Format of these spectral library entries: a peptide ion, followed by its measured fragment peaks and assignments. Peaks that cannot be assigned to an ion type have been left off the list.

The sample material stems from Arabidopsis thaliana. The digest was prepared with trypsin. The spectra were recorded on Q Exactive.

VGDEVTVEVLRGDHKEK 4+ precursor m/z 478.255
401.172:11 = b4,
491.771:5 = y8(2+),
500.231:3 = b5,
541.310:28 = y4,
596.824:19 = y10-H2O(2+),
605.827:53 = y10(2+),
646.354:8 = y11-H2O(2+),
655.364:42 = y11(2+),
696.881:20 = y12-H2O(2+),
705.885:100 = y12(2+),
713.359:2 = y6,
746.420:11 = y13-H2O(2+),
755.419:32 = y13(2+),
810.936:7 = y14-H2O(2+),
819.945:11 = y14(2+),
982.545:4 = y8,
1081.598:4 = y9,
1210.661:5 = y10
Confidence in the match: almost certain

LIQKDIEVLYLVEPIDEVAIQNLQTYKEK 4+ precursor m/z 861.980
404.247:4 = y3,
455.213:9 = int(EPID),
526.826:12 = b9(2+),
554.283:7 = int(PIDEV),
598.360:4 = b5,
608.357:9 = b10(2+),
625.322:9 = int(PIDEVA),
651.344:2 = y5-NH3,
668.371:8 = y5,
782.411:3 = y13(2+),
796.414:7 = y6,
840.475:18 = b7,
909.503:2 = y7,
936.491:4 = y16-NH3(2+),
939.554:35 = b8,
945.006:100 = y16(2+),
1000.521:21 = y17-H2O(2+),
1009.529:29 = y17(2+),
1023.550:14 = y8,
1050.549:5 = y18-NH3(2+),
1052.638:51 = b9,
1059.061:41 = y18(2+),
1115.600:18 = y19(2+),
1134.571:10 = y9-NH3,
1151.611:30 = y9,
1197.134:14 = y20(2+),
1215.710:30 = b10,
1264.685:22 = y10,
1335.728:59 = y11,
1434.803:14 = y12,
1678.859:20 = y14,
1889.007:22 = y16
Confidence in the match: almost certain